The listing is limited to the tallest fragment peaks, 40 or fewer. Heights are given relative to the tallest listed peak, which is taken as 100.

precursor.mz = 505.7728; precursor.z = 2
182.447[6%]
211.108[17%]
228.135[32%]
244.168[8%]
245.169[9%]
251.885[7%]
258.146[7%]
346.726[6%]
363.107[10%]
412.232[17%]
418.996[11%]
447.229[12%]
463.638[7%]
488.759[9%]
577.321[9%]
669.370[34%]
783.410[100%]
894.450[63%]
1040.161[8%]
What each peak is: 412.232: y3 +HQK | 669.370: y6 +GSL | 783.410: y7 +N | 228.135: b2 +VQ | 258.146: y2-NH3 | 894.450: y8-NH3 | 447.229: y8-H2O^2 | 211.108: b2-NH3
Top candidate: VQNGSLHQK
Estimated confidence: toss-up
Alternative assignments: VQNGSIHQK - toss-up
These differ only by I and L, which have the same mass.
Neutral mass: 1009.531 Da

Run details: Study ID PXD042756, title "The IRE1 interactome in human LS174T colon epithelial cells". Biological source: Homo sapiens. Sample conditions: strain: LS174T; material: colon epithelial cell line. Enzymatic digestion was performed using trypsin. Mass spectrometer: Q Exactive. The software merged each recognised isotope cluster into one peak at charge 1.